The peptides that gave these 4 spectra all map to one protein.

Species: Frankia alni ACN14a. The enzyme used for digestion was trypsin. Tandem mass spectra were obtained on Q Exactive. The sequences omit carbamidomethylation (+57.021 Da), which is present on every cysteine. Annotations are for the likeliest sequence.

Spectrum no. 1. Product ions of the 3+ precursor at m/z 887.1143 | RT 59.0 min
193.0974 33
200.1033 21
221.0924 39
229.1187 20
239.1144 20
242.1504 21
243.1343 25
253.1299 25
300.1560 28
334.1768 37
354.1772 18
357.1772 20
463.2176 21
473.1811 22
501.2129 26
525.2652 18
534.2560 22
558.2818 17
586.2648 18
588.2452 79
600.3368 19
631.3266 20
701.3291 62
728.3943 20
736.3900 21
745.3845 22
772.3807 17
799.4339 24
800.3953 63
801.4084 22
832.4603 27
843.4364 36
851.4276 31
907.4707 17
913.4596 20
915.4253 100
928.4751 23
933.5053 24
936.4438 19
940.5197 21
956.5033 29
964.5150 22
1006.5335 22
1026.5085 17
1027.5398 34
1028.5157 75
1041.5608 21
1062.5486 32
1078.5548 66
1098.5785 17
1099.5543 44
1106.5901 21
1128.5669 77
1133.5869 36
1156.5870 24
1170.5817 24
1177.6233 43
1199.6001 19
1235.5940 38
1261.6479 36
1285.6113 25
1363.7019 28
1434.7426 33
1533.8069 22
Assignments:
y2 +HP 253.1299
y3 +T 354.1772
y4 +M(+15.99) 501.2129
y5 +S 588.2452
y6 +L 701.3291
y7 +V 800.3953
y8 +D 915.4253
y9 +L 1028.5157
y10 +A 1099.5543
y11 +A 1170.5817
y12 +D 1285.6113
b2 +GY 221.0924
b3 +I 334.1768
b4 +E 463.2176
b5 +A 534.2560
b8 +GKL 832.4603
b9 +T 933.5053
b10 +E 1062.5486
b11 +A 1133.5869
b12 +Q 1261.6479
b12 2+ 631.3266
b14 2+ +LD 745.3845
y8-CH4SO 851.4276
y9-CH4SO 964.5150
y11-CH4SO 1106.5901
b15-NH3 2+ 772.3807
b20-H2O 2+ 1027.5398
a2 193.0974
int AQ 200.1033
int LD 229.1187
int TH 239.1144
int QL 242.1504
int IE 243.1343
int LDA 300.1560
int QLD 357.1772
int SM(+15.99)TH 473.1811
Candidates, best first:
#1 GYIEAGKLTEAQLDAALDVLSM(+15.99)THP | 99%
Probably mixed in: HGADIVVEDLADLLAPSTPSTPSAAGR, charge 3, m/z 887.46; its peaks: y9 843.4364, b9 936.4438, y12 1128.5669, y13 1199.6001, b12 1235.5940

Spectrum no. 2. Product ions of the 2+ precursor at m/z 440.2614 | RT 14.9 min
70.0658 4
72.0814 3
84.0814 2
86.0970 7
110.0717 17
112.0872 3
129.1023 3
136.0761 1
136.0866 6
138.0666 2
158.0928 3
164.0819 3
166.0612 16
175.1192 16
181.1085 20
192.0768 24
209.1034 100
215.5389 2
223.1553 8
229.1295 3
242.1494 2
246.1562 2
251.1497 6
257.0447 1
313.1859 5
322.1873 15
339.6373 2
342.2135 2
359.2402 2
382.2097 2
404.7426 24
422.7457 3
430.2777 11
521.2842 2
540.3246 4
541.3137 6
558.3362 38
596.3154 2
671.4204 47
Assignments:
y1 +R 175.1192
y2 +A 246.1562
y3 +L 359.2402
y4 +A 430.2777
y5 +Q 558.3362
y6 +I 671.4204
y7 2+ +H 404.7426
b2 +AH 209.1034
b3 +I 322.1873
b5 +QA 521.2842
y1-NH3 158.0928
y2-NH3 229.1295
y3-NH3 342.2135
y5-NH3 541.3137
a2 181.1085
int HI-CO 223.1553
int IQ 242.1494
int HI 251.1497
int IQA 313.1859
Imm-L/I 86.0970
Imm-H 110.0717
Imm-R-NH3 112.0872
Candidates, best first:
#1 AHIQALAR | 99%

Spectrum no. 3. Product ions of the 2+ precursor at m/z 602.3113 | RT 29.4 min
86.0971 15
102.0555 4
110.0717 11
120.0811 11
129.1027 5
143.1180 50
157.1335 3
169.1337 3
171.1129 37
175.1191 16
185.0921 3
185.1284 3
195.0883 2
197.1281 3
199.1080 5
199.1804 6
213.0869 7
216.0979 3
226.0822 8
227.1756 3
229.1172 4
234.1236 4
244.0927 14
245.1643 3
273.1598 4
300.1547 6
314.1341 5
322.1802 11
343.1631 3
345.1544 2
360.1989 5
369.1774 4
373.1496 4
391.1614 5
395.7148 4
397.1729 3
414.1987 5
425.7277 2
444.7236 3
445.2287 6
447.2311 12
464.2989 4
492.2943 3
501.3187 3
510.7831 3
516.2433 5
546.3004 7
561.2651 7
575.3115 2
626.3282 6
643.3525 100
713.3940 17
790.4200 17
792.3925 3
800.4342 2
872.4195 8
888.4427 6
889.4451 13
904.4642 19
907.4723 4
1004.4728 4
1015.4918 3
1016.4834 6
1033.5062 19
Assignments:
y1 +R 175.1191
y3 +GQ 360.1989
y4 +S 447.2311
y5 +V 546.3004
y6 +P 643.3525
y6 2+ 322.1802
y7 +F 790.4200
y7 2+ 395.7148
y8 +N 904.4642
y9 +E 1033.5062
b2 +AV 171.1129
b3 +E 300.1547
b4 +N 414.1987
b5 +F 561.2651
y6-NH3 626.3282
y9-H2O 1015.4918
y9-NH3 1016.4834
b4-NH3 397.1729
a2 143.1180
int PV-CO 169.1337
int PV 197.1281
int EN-CO 216.0979
int EN-H2O 226.0822
int VE 229.1172
int EN 244.0927
int VEN 343.1631
int ENF-H2O 373.1496
int ENF 391.1614
Imm-E 102.0555
Imm-F 120.0811
Candidates, best first:
#1 AVENFPVSGQR | 99%

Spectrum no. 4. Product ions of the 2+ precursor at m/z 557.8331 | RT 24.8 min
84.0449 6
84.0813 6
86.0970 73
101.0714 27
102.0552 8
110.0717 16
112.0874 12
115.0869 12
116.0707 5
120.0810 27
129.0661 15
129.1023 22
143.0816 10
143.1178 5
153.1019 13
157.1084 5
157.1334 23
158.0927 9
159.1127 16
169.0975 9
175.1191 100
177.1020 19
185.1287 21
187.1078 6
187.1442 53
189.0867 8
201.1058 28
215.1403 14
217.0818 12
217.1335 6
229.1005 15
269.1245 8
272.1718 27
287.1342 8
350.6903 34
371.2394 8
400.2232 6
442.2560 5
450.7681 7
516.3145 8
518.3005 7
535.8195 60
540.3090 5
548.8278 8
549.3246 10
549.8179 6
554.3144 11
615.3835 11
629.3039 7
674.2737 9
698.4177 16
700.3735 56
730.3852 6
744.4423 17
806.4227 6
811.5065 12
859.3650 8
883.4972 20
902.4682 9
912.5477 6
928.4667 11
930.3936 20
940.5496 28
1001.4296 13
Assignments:
y1 +R 175.1191
y4 +VIE 516.3145
y5 +V 615.3835
y7 2+ +RE 450.7681
b2 +TI 215.1403
b3 +R 371.2394
b6 +EVV 698.4177
b7 +I 811.5065
b8 +E 940.5496
y1-H2O 157.1084
y1-NH3 158.0927
y2-NH3 287.1342
y3-NH3 400.2232
y7-NH3 883.4972
y7-NH3 2+ 442.2560
a2 187.1442
a8 912.5477
prec-H2O 2+ 548.8278
prec-NH3 2+ 549.3246
Imm-E-H2O 84.0449
Imm-L/I 86.0970
Imm-E 102.0552
Imm-R-NH3 112.0874
Candidates, best first:
#1 TIREVVIER | 99%

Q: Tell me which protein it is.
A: Fumarate hydratase class II (fumC, Q0RCP9).

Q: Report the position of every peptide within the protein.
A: AVENFPVSGQR (48-58), AHIQALAR (62-69), TIREVVIER (447-455), GYIEAGKLTEAQLDAALDVLSMTHP (456-480).

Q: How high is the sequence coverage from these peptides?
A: Residue count: 53 covered of 480 total (11%).